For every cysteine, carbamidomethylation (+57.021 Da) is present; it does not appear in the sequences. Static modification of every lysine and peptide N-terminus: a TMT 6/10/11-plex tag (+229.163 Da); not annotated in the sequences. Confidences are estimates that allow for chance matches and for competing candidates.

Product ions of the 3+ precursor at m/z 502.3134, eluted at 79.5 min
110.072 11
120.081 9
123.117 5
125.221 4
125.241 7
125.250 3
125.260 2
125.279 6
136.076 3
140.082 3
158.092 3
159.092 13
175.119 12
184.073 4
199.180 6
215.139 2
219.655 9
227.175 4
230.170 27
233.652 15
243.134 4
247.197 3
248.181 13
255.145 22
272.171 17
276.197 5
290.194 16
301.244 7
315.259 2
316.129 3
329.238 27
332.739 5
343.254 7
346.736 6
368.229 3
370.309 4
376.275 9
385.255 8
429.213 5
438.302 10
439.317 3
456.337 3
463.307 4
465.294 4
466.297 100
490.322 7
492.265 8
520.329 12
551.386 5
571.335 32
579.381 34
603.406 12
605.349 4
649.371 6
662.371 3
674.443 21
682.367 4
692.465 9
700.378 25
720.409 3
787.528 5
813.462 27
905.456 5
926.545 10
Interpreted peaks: imm. H 110.072 | y1-NH3 158.092 | imm. W 159.092 | y1 175.119 | LL-CO internal 199.180 | LE-CO internal 215.139 | LL internal 227.175 | tag ion 230.170 | b2(2+) 233.652 | LE internal 243.134 | y2-NH3 255.145 | y2 272.171 | b3(2+) 290.194 | a1 301.244 | EW internal 316.129 | b1 329.238 | b4(2+) 346.736 | y3-NH3 368.229 | y3 385.255 | LEW internal 429.213 | a2 438.302 | b2 466.297 | a3 551.386 | y4 571.335 | b3 579.381 | y5-H2O 682.367 | b4 692.465 | y5 700.378 | y6 813.462 | y7 926.545
Call: VHLLLEWLPR [0.99]
PTMs: only the fixed ones
Elemental formula: C70[13C]4H118N17[15N]O15
Calculated monoisotopic mass: 1503.9129 Da
Precursor error: +3.7 ppm
Backbone bonds with an ion: 9 of 9
Neutral mass: 1503.918 Da
Order taken from the database: none

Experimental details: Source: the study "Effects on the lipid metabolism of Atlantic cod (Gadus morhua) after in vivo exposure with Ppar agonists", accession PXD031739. Taxonomy: Gadus morhua. Recorded for this sample: material: liver. Digested with trypsin. Recorded with HCD fragmentation (instrument: Q Exactive).